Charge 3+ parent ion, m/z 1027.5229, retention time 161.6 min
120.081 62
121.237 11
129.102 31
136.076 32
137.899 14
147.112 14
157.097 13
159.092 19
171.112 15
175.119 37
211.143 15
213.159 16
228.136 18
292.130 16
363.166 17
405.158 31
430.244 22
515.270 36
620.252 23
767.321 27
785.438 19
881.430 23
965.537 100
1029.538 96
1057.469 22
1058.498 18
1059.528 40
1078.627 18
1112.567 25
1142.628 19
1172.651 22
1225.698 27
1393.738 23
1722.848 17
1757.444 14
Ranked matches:
1) YQALGAELNVLPFC[+57.0215]SQFIPM[+15.9949]EIISAPR, 90%
Calculated mass: 3079.5511 Da
Mass error: -1.4 ppm
Source protein: Cytosolic 10-formyltetrahydrofolate dehydrogenase (ALDH1L1, O75891)
Protein positions: 73-99
Residues whose order the peaks leave open: Y1-Q2, L4-V10, P12-F17, P19-M20, E21-I23, S24-P26
Peak labels: 120.08 = imm F; 136.08 = imm Y; 171.11 = int. LG; 175.12 = y1; 211.14 = int. LP; 213.16 = int. VL; 228.14 = int. LN; 292.13 = b2; 363.17 = b3; 405.16 = int. PFC[+57.0215]; 430.24 = y4; 515.27 = y9²⁺; 620.25 = int. PFC[+57.0215]SQ; 767.32 = int. PFC[+57.0215]SQF; 785.44 = y7; 965.54 = y9-CH4SO; 1029.54 = y9; 1059.53 = b10; 1078.63 = y10-CH4SO; 1142.63 = y10; 1172.65 = b11; 1225.70 = y11-CH4SO

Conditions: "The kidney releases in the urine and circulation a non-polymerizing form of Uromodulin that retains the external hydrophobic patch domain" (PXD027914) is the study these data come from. Source species: Homo sapiens. Sample details: material: urine; method: Orbitrap Exploris 480, FAIMS 3 compensation voltages, 180 min gradient. Protease for the digest: trypsin. How were the ions fragmented? By HCD.